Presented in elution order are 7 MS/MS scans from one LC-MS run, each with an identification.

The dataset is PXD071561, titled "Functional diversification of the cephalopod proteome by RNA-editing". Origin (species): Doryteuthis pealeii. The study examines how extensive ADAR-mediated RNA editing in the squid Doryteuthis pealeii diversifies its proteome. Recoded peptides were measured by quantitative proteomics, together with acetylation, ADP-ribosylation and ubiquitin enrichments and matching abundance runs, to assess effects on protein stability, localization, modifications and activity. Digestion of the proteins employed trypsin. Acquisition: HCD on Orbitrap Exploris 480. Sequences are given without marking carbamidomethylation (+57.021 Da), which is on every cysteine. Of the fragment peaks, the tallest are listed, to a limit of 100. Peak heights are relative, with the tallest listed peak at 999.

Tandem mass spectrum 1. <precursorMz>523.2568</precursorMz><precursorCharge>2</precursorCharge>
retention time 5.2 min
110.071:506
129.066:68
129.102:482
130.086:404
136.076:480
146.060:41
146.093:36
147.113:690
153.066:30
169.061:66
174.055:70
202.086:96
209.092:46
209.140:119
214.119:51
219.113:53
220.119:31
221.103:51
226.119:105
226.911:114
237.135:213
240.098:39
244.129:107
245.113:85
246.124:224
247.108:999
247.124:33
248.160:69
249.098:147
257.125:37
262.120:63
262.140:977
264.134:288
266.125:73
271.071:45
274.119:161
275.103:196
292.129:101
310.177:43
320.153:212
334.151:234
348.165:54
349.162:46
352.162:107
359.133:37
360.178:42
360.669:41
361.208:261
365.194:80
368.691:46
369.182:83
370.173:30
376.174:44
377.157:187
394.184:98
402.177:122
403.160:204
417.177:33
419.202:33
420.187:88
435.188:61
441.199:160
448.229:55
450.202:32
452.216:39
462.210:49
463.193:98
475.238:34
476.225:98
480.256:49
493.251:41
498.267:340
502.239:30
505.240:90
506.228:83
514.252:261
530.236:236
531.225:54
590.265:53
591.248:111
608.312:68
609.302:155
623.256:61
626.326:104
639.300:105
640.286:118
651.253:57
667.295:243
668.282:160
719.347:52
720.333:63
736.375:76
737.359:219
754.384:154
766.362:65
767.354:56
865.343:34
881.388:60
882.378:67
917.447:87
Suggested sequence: QYQQHVDK [0.99]
PTMs: none | Calculated monoisotopic mass: 1044.4989 Da | Error: +0.2 ppm | Measured neutral mass: 1044.499 Da | Residues whose order the peaks leave open: none
Assignments: imm. H 110.07; y1-H2O 129.10; y1-NH3 130.09; imm. Y 136.08; y1 147.11; int(HV-CO) 209.14; int(HV) 237.14; y2-H2O 244.13; y2-NH3 245.11; int(QQ) 257.13; y2 262.14; a2 264.13; int(QH) 266.13; b2-H2O 274.12; b2-NH3 275.10; b2 292.13; b5-H2O 2+ 334.15; int(HVD) 352.16; y3 361.21; int(QHV) 365.19; y6-H2O 2+ 368.69; y6-NH3 2+ 369.18; int(QQH) 394.18; b3-H2O 402.18; b3-NH3 403.16; b3 420.19; b7-H2O 2+ 441.20; b7 2+ 450.20; y4-H2O 480.26; int(QQHV) 493.25; y4 498.27; p-H2O 2+ 514.25; b4-H2O 530.24; b4-NH3 531.23; y5-H2O 608.31; y5-NH3 609.30; y5 626.33; b5-H2O 667.30; b5-NH3 668.28; y6-H2O 736.38; y6-NH3 737.36; y6 754.38; b6-H2O 766.36; b6-NH3 767.35; b7-H2O 881.39; b7-NH3 882.38; y7 917.45

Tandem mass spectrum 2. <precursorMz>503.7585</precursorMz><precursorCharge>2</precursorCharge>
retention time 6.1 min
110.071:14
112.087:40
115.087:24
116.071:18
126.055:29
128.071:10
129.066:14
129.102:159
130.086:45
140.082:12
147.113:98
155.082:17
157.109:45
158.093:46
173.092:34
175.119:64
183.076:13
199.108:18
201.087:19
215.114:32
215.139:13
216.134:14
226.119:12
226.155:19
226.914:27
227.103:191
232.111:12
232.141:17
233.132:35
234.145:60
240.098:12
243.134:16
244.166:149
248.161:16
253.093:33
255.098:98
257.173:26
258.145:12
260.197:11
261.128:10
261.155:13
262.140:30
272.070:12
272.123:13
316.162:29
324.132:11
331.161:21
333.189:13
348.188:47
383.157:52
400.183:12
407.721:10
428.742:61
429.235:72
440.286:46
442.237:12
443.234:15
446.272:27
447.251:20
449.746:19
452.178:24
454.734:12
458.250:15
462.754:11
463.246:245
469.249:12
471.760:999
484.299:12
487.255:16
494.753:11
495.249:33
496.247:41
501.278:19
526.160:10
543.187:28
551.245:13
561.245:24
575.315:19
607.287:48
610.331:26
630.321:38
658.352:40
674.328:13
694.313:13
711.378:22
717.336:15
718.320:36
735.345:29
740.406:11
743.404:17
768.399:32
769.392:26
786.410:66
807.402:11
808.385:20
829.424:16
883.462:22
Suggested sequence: RQM(ox)EITGR [0.90]
PTMs: oxidation on M3 | Calculated monoisotopic mass: 1005.5026 Da | Error: -0.1 ppm | Measured neutral mass: 1005.502 Da | Residues whose order the peaks leave open: R1-M3
Assignments: imm. R-NH3 112.09; y1-H2O 157.11; y1-NH3 158.09; y1 175.12; y2-NH3 215.11; y2 232.14; a2 257.17; b4-H2O 2+ 272.12; y3-NH3 316.16; y3 333.19; y4 446.27; p-CH4SO 2+ 471.76; p-H2O 2+ 494.75; p-NH3 2+ 495.25; b4 561.25; y5 575.32; b5-CH4SO 610.33; y6-CH4SO 658.35; b5 674.33; b6-CH4SO 711.38; b7-CH4SO 768.40; y7-CH4SO 786.41

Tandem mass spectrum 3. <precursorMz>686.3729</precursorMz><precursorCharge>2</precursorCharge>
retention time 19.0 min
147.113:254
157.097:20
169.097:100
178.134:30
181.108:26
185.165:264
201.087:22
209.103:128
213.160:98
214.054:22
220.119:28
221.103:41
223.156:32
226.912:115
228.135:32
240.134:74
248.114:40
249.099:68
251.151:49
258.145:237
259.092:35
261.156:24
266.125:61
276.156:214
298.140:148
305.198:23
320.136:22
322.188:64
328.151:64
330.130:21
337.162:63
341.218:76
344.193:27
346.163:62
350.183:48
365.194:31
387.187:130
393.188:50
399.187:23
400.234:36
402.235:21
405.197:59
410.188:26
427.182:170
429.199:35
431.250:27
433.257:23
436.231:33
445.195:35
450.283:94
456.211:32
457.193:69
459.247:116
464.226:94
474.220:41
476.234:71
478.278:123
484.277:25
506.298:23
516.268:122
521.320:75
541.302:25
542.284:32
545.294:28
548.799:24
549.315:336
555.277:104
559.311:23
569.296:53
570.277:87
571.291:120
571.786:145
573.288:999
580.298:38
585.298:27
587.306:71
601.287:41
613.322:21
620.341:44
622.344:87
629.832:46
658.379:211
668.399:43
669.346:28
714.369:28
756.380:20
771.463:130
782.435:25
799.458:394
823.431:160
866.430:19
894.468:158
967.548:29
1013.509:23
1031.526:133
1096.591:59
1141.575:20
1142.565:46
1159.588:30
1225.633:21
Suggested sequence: LVQHAHIPAEEK [0.99]
PTMs: none | Calculated monoisotopic mass: 1370.7306 Da | Error: +0.4 ppm | Measured neutral mass: 1370.731 Da | Residues whose order the peaks leave open: H6-I7
Assignments: y1 147.11; int(PA) 169.10; int(HA-CO) 181.11; a2 185.17; int(AE) 201.09; int(HA) 209.10; b2 213.16; int(HI-CO) 223.16; int(VQ) 228.14; int(HI) 251.15; y2-H2O 258.15; int(EE) 259.09; int(QH) 266.13; y2 276.16; int(PAE) 298.14; int(AHI) 322.19; int(AEE) 330.13; int(QHA) 337.16; b3 341.22; int(HAH) 346.16; int(VQH) 365.19; y3-H2O 387.19; b7 2+ 400.23; y3 405.20; int(PAEE) 427.18; int(VQHA) 436.23; a4 450.28; int(HAHI) 459.25; int(QHAH) 474.22; y4 476.23; b4 478.28; b9 2+ 484.28; y9 2+ 516.27; a5 521.32; b10 2+ 548.80; b5 549.32; y5-H2O 555.28; y10-H2O 2+ 571.29; y10-NH3 2+ 571.79; y5 573.29; y10 2+ 580.30; b11 2+ 613.32; y11 2+ 629.83; b6-NH3 669.35; a7 771.46; b7-NH3 782.44; b7 799.46; y7 823.43; y8 894.47; b9 967.55; y9-H2O 1013.51; y9 1031.53; b10 1096.59; y10-H2O 1141.58; y10-NH3 1142.57; y10 1159.59; b11 1225.63

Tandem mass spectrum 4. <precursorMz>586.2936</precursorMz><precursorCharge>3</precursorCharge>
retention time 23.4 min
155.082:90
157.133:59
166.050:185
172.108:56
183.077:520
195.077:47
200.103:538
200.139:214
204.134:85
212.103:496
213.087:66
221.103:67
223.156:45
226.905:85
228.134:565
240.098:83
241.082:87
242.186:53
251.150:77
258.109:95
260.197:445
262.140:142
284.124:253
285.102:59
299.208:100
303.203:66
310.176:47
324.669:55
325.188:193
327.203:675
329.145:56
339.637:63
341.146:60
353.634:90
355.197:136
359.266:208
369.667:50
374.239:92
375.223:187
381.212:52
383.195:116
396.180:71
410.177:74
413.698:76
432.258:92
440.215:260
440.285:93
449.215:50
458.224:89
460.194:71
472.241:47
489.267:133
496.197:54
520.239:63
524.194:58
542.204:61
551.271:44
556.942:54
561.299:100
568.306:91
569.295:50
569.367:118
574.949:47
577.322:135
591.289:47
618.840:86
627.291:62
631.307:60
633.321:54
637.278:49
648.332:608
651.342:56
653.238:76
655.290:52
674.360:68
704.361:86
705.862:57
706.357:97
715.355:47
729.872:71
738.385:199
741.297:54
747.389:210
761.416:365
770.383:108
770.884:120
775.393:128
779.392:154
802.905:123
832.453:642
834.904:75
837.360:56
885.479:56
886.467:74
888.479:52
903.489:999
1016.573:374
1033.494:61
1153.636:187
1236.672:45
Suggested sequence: AQEQM(ox)HLAALSEREK [0.99]
PTMs: oxidation on M5 | Calculated monoisotopic mass: 1755.8574 Da | Error: +0.9 ppm | Measured neutral mass: 1755.859 Da | Residues whose order the peaks leave open: A1-Q2, Q4-M5, R13-K15
Assignments: a2 172.11; b2-NH3 183.08; b2 200.10; int(HL-CO) 223.16; int(QE-H2O) 240.10; int(HL) 251.15; int(QE) 258.11; int(M(ox)H) 285.10; y5 2+ 324.67; b3 329.15; y6 2+ 381.21; y3 432.26; int(EQM(ox)H) 542.20; y4 561.30; y10 2+ 577.32; y5-NH3 631.31; y5 648.33; y12-H2O 2+ 705.86; y12-NH3 2+ 706.36; b6 741.30; y13-CH4SO 2+ 747.39; y6 761.42; y13-H2O 2+ 770.38; y13-H2O 2+ isotope 770.88; y13 2+ 779.39; y7 832.45; y14-NH3 2+ 834.90; b7-NH3 837.36; y8-H2O 885.48; y8-NH3 886.47; y8 903.49; y9 1016.57; y10 1153.64; y11-CH4SO 1236.67

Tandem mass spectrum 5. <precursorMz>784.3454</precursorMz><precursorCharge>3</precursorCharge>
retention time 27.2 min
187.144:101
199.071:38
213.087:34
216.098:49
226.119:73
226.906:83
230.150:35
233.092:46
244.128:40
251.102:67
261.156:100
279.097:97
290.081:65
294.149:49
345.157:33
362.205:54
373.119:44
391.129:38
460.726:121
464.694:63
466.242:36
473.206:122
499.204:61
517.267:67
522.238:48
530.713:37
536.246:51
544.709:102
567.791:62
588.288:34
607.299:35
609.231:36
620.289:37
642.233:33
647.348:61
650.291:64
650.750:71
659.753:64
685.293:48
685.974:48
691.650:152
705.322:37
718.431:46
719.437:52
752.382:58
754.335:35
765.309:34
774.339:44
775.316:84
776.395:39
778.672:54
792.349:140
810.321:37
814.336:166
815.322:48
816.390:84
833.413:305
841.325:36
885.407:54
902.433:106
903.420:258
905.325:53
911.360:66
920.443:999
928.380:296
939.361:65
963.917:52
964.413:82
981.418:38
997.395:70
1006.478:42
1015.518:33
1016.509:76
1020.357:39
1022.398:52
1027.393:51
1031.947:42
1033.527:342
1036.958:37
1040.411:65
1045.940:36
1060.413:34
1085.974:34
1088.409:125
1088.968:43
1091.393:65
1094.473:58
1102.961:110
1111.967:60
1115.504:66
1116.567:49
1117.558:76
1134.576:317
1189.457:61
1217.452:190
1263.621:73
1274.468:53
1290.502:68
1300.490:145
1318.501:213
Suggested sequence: YDSRYENCETISGERETNK [0.99]
PTMs: only the fixed ones | Calculated monoisotopic mass: 2350.0132 Da | Error: +0.5 ppm | Measured neutral mass: 2350.014 Da | Residues whose order the peaks leave open: S3-Y5, R15-E16
Assignments: int(TN) 216.10; y2-NH3 244.13; a2 251.10; y2 261.16; b2 279.10; int(CE) 290.08; y3 362.21; int(CET-H2O) 373.12; int(CET) 391.13; y8 2+ 460.73; b7 2+ 464.69; y9 2+ 517.27; int(SRYE) 536.25; b8 2+ 544.71; y10 2+ 567.79; b9 2+ 609.23; y5 647.35; b10-H2O 2+ 650.75; b10 2+ 659.75; b5 685.29; y17 3+ 691.65; y6 776.40; p-NH3 3+ 778.67; b6 814.34; y7-NH3 816.39; y7 833.41; y8-H2O 902.43; y8-NH3 903.42; b7-NH3 911.36; y8 920.44; b7 928.38; y9-H2O 1015.52; y9-NH3 1016.51; y9 1033.53; b17 2+ 1045.94; a8 1060.41; y18-NH3 2+ 1085.97; b8 1088.41; y18 2+ 1094.47; b18 2+ 1102.96; y10-H2O 1116.57; y10-NH3 1117.56; y10 1134.58; a9 1189.46; b9 1217.45; y11 1263.62; a10 1290.50; b10-H2O 1300.49; b10 1318.50

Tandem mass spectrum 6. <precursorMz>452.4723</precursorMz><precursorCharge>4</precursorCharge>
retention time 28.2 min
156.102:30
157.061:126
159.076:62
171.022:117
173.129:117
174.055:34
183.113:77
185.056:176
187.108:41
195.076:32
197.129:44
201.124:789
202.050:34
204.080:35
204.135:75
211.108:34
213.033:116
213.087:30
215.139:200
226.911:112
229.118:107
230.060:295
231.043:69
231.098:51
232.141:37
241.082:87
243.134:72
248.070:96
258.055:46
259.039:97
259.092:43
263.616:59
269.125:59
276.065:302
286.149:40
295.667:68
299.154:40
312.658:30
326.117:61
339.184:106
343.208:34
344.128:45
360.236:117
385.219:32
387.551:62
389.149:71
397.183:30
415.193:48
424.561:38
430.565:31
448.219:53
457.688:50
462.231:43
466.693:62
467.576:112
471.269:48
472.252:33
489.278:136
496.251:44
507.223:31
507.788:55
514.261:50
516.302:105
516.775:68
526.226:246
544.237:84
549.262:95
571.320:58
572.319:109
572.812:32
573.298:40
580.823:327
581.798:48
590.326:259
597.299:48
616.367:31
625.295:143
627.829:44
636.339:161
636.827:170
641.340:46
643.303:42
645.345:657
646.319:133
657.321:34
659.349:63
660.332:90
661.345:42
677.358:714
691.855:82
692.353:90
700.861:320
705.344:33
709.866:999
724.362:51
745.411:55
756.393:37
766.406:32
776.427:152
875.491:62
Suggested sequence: CDLEEERVVSTERGK [0.99]
PTMs: only the fixed ones | Calculated monoisotopic mass: 1805.8578 Da | Error: +1.3 ppm | Measured neutral mass: 1805.860 Da | Residues whose order the peaks leave open: C1-D2, G14-K15
Assignments: y2-NH3 187.11; int(DL-CO) 201.12; y2 204.14; int(TE-H2O) 213.09; int(LE-CO) 215.14; int(DL) 229.12; int(TE) 231.10; int(EE-H2O) 241.08; int(LE) 243.13; a2 248.07; b2-H2O 258.06; int(EE) 259.09; b2 276.07; int(ER) 286.15; y5 2+ 295.67; y6 2+ 339.18; y3-NH3 343.21; y3 360.24; int(ERV) 385.22; y10 3+ 387.55; b3 389.15; int(EER-H2O) 397.18; int(EER) 415.19; y11 3+ 430.57; p-NH3 4+ 448.22; b7-H2O 2+ 457.69; b7 2+ 466.69; y4-H2O 471.27; y4-NH3 472.25; y4 489.28; b8-H2O 2+ 507.22; y9-NH3 2+ 507.79; int(EERV) 514.26; y9 2+ 516.30; int(EEER) 544.24; y5-H2O 572.32; y5-NH3 573.30; y10 2+ 580.82; y5 590.33; y11-H2O 2+ 636.34; y11-NH3 2+ 636.83; y11 2+ 645.35; y6-H2O 659.35; y6-NH3 660.33; y6 677.36; y12-H2O 2+ 700.86; y12 2+ 709.87; y13 2+ 766.41; y7 776.43; y8 875.49

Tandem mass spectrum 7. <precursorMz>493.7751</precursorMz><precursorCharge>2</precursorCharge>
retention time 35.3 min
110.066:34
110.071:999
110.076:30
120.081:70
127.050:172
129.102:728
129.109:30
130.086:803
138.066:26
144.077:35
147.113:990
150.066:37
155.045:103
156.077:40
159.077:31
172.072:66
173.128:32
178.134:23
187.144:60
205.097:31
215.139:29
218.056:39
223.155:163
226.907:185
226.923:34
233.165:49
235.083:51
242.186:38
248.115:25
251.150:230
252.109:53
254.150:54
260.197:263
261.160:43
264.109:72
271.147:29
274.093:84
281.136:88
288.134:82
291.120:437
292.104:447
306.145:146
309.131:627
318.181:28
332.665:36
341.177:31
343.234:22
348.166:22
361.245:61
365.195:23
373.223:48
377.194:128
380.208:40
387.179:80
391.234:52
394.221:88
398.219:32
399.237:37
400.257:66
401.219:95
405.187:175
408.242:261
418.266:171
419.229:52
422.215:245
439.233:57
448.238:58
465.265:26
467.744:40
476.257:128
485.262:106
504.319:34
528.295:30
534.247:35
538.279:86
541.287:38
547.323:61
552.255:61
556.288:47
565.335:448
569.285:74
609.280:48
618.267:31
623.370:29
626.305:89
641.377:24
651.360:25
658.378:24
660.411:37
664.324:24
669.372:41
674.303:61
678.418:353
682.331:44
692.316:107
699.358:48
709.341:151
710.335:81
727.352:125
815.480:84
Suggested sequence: GNHLFGTLK [0.99]
PTMs: none | Calculated monoisotopic mass: 985.5345 Da | Error: +1.1 ppm | Measured neutral mass: 985.536 Da | Residues whose order the peaks leave open: none
Assignments: imm. H 110.07; imm. F 120.08; y1-H2O 129.10; y1-NH3 130.09; a2 144.08; y1 147.11; b2-NH3 155.05; int(GT) 159.08; b2 172.07; int(TL-CO) 187.14; int(FG) 205.10; int(TL) 215.14; int(HL-CO) 223.16; int(LF-CO) 233.17; y2-H2O 242.19; int(HL) 251.15; int(NH) 252.11; y2 260.20; int(LF) 261.16; a3 281.14; int(FGT-H2O) 288.13; b3-H2O 291.12; b3-NH3 292.10; int(FGT) 306.15; b3 309.13; int(LFG) 318.18; y3-H2O 343.23; y3 361.25; int(NHL) 365.20; a4 394.22; int(HLF) 398.22; y7-H2O 2+ 399.24; y4-H2O 400.26; b4-NH3 405.19; y7 2+ 408.24; y4 418.27; int(LFGT) 419.23; b4 422.22; y8 2+ 465.27; p-NH3 2+ 485.26; a5 541.29; y5-H2O 547.32; b5-NH3 552.26; y5 565.34; b5 569.29; b6-NH3 609.28; b6 626.31; y6-H2O 660.41; y6 678.42; a7 699.36; b7-H2O 709.34; b7 727.35; y7 815.48